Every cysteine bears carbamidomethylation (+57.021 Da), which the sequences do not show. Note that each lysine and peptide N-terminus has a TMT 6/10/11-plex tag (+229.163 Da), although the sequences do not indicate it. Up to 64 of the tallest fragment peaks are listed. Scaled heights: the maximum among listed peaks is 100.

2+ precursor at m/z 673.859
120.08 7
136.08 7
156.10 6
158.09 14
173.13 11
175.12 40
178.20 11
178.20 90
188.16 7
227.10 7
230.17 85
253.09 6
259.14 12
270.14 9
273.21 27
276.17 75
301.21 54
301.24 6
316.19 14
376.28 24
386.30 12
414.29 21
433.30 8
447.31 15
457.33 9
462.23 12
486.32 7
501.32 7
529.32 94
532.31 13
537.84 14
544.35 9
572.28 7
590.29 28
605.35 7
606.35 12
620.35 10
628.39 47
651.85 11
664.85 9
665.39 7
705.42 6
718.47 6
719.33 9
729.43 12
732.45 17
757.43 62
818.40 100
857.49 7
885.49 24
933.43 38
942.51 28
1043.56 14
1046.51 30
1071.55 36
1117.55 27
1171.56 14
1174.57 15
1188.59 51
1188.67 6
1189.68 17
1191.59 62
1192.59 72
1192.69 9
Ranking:
  AIDVEQGQ[+0.9840]TR (99%)
Modifications: deamidation on Q8
Share of listed intensity explained: 59%
Bonds covered: 9 of 9
Stretches of unproven order: none
Fragment matches:
120.08 7 n/a
136.08 7 n/a
156.10 6 n/a
158.09 14 y1-NH3
173.13 11 n/a
175.12 40 y1
178.20 11 n/a
178.20 90 n/a
188.16 7 n/a
227.10 7 n/a
230.17 85 cleaved tag
253.09 6 n/a
259.14 12 y2-NH3
270.14 9 n/a
273.21 27 a1
276.17 75 y2
301.21 54 b1
301.24 6 n/a
316.19 14 n/a
376.28 24 n/a
386.30 12 a2
414.29 21 b2
433.30 8 n/a
447.31 15 n/a
457.33 9 n/a
462.23 12 y4
486.32 7 n/a
501.32 7 a3
529.32 94 b3
532.31 13 n/a
537.84 14 n/a
544.35 9 n/a
572.28 7 y5-H2O
590.29 28 y5
605.35 7 n/a
606.35 12 n/a
620.35 10 n/a
628.39 47 b4
651.85 11 n/a
664.85 9 prec-H2O(2+)
665.39 7 n/a
705.42 6 n/a
718.47 6 n/a
719.33 9 y6
729.43 12 a5
732.45 17 n/a
757.43 62 b5
818.40 100 y7
857.49 7 a6
885.49 24 b6
933.43 38 y8
942.51 28 b7
1043.56 14 a8
1046.51 30 y9
1071.55 36 b8
1117.55 27 n/a
1171.56 14 n/a
1174.57 15 n/a
1188.59 51 n/a
1188.67 6 n/a
1189.68 17 n/a
1191.59 62 n/a
1192.59 72 n/a
1192.69 9 n/a

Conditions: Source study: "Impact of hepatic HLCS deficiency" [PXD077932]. The sample comes from Mus musculus. The sample: run type: fraction series; material: liver; genotype: Hlcs floxed; time: 24 h fasted; tmt mix: eGFP-injected control and iCre-injected Hlcs liver knockout; fraction: 6. The digesting enzyme was trypsin. Data were collected with HCD fragmentation on Orbitrap Fusion Lumos.